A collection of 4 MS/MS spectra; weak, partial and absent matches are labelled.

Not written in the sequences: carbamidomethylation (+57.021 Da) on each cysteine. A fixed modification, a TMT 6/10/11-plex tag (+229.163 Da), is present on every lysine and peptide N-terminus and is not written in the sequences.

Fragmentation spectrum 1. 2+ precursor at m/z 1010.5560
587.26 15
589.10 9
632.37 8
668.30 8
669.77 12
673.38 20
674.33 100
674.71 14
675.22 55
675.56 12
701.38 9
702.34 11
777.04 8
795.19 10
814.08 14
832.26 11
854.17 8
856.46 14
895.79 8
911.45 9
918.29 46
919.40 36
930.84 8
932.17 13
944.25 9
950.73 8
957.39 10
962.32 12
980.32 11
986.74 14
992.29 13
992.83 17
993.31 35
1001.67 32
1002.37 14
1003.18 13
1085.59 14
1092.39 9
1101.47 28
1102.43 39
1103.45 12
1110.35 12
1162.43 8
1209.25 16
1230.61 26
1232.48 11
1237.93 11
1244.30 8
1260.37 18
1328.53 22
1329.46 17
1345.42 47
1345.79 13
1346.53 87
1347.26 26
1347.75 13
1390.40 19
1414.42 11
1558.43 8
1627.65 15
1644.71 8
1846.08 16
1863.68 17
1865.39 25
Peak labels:
  674.33 y(4)+
  918.29 y(6)+
  1162.43 y(8)+
  1101.47 b(5)+
  1230.61 b(6)+
  1345.42 b(7)+
  673.38 b(7)++
  1328.53 b(7)-NH3+
  587.26 y(3)+ or b(1)+
  1329.46 b(7)-NH3+ isotope
Top candidate: KRNEDEDSPNK picked at isotope +1
Probability: 0.95
Backbone bonds with an ion: 4 of 10; Order not shown by the fragments: K1-N3, E4-D5, S8-K11

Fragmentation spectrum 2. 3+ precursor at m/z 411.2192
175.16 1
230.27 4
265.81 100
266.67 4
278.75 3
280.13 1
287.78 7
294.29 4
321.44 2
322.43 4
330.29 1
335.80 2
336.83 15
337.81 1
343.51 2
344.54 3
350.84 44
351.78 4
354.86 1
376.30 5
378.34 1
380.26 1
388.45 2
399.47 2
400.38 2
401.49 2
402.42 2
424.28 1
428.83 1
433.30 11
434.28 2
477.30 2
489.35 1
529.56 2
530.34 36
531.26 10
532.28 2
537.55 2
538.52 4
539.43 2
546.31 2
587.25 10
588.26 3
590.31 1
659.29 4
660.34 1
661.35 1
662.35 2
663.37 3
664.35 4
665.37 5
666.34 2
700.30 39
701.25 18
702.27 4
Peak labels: no assignments
Top candidate: not identified

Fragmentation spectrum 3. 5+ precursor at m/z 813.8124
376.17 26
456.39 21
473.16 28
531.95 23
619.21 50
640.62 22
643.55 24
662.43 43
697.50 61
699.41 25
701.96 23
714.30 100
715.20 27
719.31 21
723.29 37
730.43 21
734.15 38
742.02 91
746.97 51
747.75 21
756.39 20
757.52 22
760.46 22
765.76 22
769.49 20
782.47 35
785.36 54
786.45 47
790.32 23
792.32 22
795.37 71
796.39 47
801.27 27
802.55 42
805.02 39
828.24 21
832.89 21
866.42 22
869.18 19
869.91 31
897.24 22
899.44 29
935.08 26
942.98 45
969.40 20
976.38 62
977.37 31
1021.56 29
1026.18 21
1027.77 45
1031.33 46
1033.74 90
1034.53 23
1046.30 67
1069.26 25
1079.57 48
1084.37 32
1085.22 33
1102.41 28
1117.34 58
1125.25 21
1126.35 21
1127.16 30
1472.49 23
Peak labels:
  1046.30 y(8)+
  1126.35 y(17)++
  1079.57 y(27)+++
  619.21 b(10)++
  746.97 b(13)++
  734.15 b(20)+++
  1127.16 b(21)-H2O++
  697.50 b(12)++ or b(5)-H2O+
Top candidate: TVDLGLTGNHGVVHPSLADSANKFEENTYCFGR picked at isotope +1
Probability: 0.90
Backbone bonds with an ion: 6 of 32; Order not shown by the fragments: T1-L6, T7-H10, G11-V13, H14-S16, L17-S20, A21-E25, E26-R33

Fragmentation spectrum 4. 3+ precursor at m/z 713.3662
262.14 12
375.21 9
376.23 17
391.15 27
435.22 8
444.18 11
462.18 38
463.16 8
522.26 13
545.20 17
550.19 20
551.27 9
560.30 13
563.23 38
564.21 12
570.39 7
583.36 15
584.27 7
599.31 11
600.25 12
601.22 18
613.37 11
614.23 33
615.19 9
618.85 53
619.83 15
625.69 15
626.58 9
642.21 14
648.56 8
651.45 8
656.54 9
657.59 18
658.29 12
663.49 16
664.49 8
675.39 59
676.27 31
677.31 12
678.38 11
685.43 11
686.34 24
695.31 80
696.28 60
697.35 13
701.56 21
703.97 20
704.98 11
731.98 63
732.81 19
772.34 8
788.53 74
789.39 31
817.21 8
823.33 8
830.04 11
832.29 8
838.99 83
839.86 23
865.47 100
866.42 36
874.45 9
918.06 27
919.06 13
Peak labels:
  391.15 y(3)+
  462.18 y(4)+
  563.23 y(5)+
  676.27 y(6)+
  789.39 y(7)+
  583.36 b(8)++
  618.85 b(9)++
  675.39 b(10)++
  731.98 b(11)++
  788.53 b(12)++
  838.99 b(13)++
  874.45 b(14)++
  918.06 b(15)++
  444.18 y(4)-H2O+
  545.20 y(5)-H2O+
  658.29 y(6)-H2O+
  772.34 y(7)-NH3+
  830.04 b(13)-H2O++
  865.47 b(14)-H2O++
  564.21 y(5)+ isotope
  677.31 y(6)+ isotope
Top candidate: TCESDTLEALLLTASER
Probability: 0.90
Error: -0.4 ppm; Backbone bonds with an ion: 8 of 16; Order not shown by the fragments: T1-E8, E16-R17

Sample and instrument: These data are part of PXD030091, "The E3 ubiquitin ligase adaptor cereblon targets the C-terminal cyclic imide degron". Species in the dataset: Homo sapiens and Bos taurus. The study maps C-terminal cyclic imide post-translational modifications in proteins and tests whether the E3 ligase adaptor cereblon recognises them as degrons. Proteomes of tissues (red blood cells, bovine lens) and human cell lines were profiled by TMT-labelled quantitative proteomics to see how cereblon regulates these modifications globally. Protein digestion was performed with trypsin. These are CID spectra acquired on Orbitrap Fusion Lumos. The fragment scans are low resolution (about ±0.5 m/z).